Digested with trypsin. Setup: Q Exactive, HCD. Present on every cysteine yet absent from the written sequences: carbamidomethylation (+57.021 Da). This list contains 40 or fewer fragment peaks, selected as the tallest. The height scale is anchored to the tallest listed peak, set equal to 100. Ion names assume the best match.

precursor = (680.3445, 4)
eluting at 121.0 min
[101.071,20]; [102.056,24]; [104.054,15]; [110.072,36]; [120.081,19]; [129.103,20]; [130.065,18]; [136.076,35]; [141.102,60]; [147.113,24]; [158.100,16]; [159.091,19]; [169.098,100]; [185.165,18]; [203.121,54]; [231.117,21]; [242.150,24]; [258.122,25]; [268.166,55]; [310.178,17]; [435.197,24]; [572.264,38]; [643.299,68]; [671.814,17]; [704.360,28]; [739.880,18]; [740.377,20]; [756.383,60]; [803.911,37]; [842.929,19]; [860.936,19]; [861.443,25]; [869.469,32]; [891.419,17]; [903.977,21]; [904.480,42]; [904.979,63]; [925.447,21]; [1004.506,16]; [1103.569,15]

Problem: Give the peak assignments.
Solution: 101.071: immonium Q, 102.056: immonium E, 110.072: immonium H, 129.103: y1-H2O, 136.076: immonium Y, 141.102: a2, 147.113: y1, 169.098: b2, 242.150: internal LQ, 268.166: b3, 572.264: y4, 643.299: y5, 704.360: b12++, 739.880: b13++, 740.377: b13++ M+1, 756.383: y6, 803.911: b14++, 842.929: y14++, 860.936: b15++, 861.443: b15++ M+1, 869.469: y7, 925.447: b16++

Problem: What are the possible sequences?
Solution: PAVLQVECHPYLAQNELIAHCQK [high, 99%]

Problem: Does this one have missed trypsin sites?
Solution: Count: 0.

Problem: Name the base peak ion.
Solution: The signal at m/z 169.098 is annotated b2: the first 2 residues (PA), charge 1+.

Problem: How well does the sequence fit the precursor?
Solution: The mass error is +2.6 ppm, as the calculated m/z is 680.3427.

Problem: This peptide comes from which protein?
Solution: Aldo-keto reductase family 1 member A1 (AKR1A1, Q5ZK84, Gallus gallus), residues 182 to 204.